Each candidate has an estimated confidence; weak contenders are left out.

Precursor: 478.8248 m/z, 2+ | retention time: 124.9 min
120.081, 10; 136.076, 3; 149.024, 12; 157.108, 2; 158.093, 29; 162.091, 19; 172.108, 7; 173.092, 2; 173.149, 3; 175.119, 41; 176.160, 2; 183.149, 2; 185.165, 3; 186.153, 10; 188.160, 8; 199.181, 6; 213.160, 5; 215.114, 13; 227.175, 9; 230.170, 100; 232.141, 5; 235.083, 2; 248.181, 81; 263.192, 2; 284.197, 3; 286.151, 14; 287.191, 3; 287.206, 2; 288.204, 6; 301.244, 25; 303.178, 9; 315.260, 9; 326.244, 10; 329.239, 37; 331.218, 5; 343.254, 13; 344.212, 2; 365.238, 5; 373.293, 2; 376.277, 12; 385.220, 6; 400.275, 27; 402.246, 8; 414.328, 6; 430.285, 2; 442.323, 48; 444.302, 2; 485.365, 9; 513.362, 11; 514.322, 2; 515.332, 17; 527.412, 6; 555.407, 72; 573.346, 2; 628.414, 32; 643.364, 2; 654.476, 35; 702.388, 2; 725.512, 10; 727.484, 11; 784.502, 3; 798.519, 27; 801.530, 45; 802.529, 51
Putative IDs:
1. (tmt)-VLLVAGR (0.95)
2. (tmt)-VLIVAGR (0.05)
Mass alone cannot separate the I and L versions.
PTMs: a TMT 6/10/11-plex tag on the N-terminus
Elemental formula: C41[13C]4H82N11[15N]O10
Calculated mass: 955.6381 Da
Matched intensity: 56%
Cleavages seen: 6 of 6
Order not shown by the fragments: none
Peak assignments (first sequence): 175.119 [y1] | 232.141 [y2] | 303.178 [y3] | 402.246 [y4] | 515.332 [y5] | 628.414 [y6] | 329.239 [b1] | 442.323 [b2] | 555.407 [b3] | 654.476 [b4] | 725.512 [b5] | 157.108 [y1-H2O] | 158.093 [y1-NH3] | 215.114 [y2-NH3] | 286.151 [y3-NH3] | 385.220 [y4-NH3] | 301.244 [a1] | 414.328 [a2] | 527.412 [a3] | 185.165 [internal LV-CO] | 199.181 [internal LL-CO] | 213.160 [internal LV] | 227.175 [internal LL] | 284.197 [internal LVA] | 326.244 [internal LLV] | 230.170 [cleaved tag]

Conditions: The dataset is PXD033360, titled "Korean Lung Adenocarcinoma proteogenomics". The specimen is from Homo sapiens. Conditions of this sample: material: lung tissue; clinical group: never-smoker lung adenocarcinoma without EGFR or ALK alteration; extract: tryptic peptides, high-pH reversed-phase fraction, global proteome; fraction: 3. Digest: trypsin. The measurements used Q Exactive as the mass spectrometer and HCD for fragmentation.